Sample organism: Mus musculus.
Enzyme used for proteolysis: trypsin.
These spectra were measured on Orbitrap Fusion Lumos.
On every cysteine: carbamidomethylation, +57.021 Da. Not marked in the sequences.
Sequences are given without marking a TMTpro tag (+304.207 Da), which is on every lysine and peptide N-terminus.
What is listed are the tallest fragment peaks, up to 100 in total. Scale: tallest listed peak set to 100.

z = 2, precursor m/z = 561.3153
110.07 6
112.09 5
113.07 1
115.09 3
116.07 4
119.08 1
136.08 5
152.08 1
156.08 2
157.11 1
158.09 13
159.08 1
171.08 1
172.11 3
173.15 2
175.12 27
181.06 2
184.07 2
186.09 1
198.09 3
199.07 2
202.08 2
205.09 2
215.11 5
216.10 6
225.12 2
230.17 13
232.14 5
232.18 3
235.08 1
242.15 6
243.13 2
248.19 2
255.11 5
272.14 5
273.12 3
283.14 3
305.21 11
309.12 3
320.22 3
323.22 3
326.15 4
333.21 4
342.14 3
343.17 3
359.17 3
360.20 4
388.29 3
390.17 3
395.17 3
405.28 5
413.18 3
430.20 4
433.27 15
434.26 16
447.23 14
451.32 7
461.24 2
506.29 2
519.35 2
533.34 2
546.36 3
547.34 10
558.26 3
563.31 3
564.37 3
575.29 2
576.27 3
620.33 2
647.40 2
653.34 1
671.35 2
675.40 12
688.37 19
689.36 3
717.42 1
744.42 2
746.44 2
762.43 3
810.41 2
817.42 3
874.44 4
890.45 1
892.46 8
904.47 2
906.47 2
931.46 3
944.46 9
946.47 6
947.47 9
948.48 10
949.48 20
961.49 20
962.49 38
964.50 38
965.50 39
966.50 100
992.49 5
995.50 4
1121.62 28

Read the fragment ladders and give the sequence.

For the precursor at m/z 561.3153 in charge state 2+, the neutral mass is 1120.616 Da.

y ladder, read from the C-terminal end, beginning with water plus a proton (19.018):
y1 175.12: +156.10 = R
y2 232.14: +57.02 = G
y3 360.20: +128.06 = Q
y4 447.23: +87.03 = S
y5 575.29: +128.06 = Q
y6 688.37: +113.08 = L/I
Going from the last y ion to the whole peptide (MH+): 433.25 = E with the terminal +304.21

b ions read from the N-terminal end; the starting point is a proton (1.007):
b1 434.26: +433.25 = E with the terminal +304.21
b2 547.34: +113.08 = L/I
b3 675.40: +128.06 = Q
b4 762.43: +87.03 = S
Last b ion to MH+ minus water: 341.18 = an unassigned stretch

Peptide matched to the spectrum: ELQSQGR, computed mass 1120.616 Da. Note that the steps do not separate L from I.

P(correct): 0.99
Labelled peaks: 175.12 = y1 | 232.14 = y2 | 360.20 = y3 | 447.23 = y4 | 575.29 = y5 | 688.37 = y6 | 434.26 = b1 | 547.34 = b2 | 675.40 = b3 | 762.43 = b4 | 157.11 = y1-18 | 158.09 = y1-17 | 215.11 = y2-17 | 343.17 = y3-17 | 430.20 = y4-17 | 558.26 = y5-17 | 671.35 = y6-17 | 744.42 = b4-18 | 519.35 = a2 | 647.40 = a3 | 1121.62 = precursor | 255.11 = internal SQG-18 | 273.12 = internal SQG | 112.09 = Imm-R-17 | 305.21 = tag ion